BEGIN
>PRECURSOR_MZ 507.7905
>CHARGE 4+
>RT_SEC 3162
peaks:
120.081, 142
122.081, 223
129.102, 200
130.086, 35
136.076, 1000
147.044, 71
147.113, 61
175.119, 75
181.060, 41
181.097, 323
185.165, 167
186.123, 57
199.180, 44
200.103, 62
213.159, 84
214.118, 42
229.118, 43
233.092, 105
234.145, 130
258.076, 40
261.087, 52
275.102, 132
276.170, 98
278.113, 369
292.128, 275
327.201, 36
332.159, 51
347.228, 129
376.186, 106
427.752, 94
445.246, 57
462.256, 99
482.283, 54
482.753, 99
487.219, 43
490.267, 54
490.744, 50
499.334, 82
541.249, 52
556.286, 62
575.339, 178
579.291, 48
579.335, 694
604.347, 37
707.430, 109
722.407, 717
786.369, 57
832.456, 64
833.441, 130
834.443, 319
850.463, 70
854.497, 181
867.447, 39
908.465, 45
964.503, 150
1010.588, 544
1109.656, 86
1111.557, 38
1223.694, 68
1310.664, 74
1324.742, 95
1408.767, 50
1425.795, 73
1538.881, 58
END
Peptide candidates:
1. YNVIITTNVGVFKPHAVR (99%)
Modifications: none
Calculated mass: 2027.1316 Da
Mass error: +0.6 ppm
Share of listed intensity explained: 48%
Observed mass: 2027.133 Da
Residues the ladder does not order: Y1-N2, V3-I4, G10-V11, H15-V17
Labelled peaks:
m/z 136.076: imm Y
m/z 579.335: y5
m/z 1010.588: y9
m/z 278.113: b2
m/z 854.497: y7
m/z 185.165: internal VI-CO
m/z 120.081: imm F
m/z 707.430: y6
m/z 276.170: internal FK
m/z 1324.742: y12
m/z 427.752: y7^2+
m/z 1109.656: y10
m/z 213.159: internal VI
m/z 175.119: y1
m/z 1425.795: y13
m/z 1223.694: y11
m/z 1538.881: y14
m/z 186.123: internal NV-CO
m/z 482.283: y4
m/z 490.267: b4
m/z 261.087: b2-NH3
m/z 1408.767: y13-NH3
m/z 214.118: internal NV
m/z 327.201: internal NVI

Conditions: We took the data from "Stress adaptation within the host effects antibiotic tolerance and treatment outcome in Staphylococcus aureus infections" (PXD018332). The biological source of the sample is Staphylococcus aureus. Sample conditions: extract: insoluble protein fraction, trypsin digest. Digestion: trypsin. Mass spectrometer: Q Exactive.